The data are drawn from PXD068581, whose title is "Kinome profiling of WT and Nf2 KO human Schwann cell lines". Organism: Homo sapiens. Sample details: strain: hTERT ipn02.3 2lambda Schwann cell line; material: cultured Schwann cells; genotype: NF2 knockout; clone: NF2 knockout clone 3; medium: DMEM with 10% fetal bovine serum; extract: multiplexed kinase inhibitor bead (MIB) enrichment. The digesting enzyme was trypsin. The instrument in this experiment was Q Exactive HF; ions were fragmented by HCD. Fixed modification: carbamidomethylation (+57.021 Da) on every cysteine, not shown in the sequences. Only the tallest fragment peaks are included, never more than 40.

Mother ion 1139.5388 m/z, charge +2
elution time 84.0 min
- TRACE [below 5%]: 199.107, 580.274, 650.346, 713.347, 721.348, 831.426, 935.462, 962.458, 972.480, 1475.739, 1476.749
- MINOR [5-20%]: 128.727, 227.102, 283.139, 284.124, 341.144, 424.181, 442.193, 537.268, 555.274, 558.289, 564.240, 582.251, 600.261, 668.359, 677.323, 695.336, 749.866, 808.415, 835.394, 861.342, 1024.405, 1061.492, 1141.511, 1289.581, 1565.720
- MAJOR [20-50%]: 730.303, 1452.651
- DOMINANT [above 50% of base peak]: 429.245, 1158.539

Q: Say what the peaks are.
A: 199.107: internal PE-CO | 227.102: internal PE | 283.139: internal PGQ | 284.124: internal PEG | 341.144: internal PEN | 424.181: b5-H2O | 429.245: y4 | 442.193: b5 | 555.274: internal PEGGTI | 558.289: y5 | 582.251: b7-H2O | 600.261: b7 | 695.336: b8-H2O | 713.347: b8 | 721.348: y6 | 730.303: internal PPENYE | 808.415: b9-H2O | 835.394: y7 | 1061.492: y9 | 1141.511: y10-NH3 | 1158.539: y10 | 1289.581: y11 | 1452.651: y12 | 1565.720: y13

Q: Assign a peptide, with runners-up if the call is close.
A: SAPEGGTIIYMPPENYEPGQK
Reliability: 99%

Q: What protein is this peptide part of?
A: Receptor-interacting serine/threonine-protein kinase 2 (RIPK2, O43353), residues 183 to 203.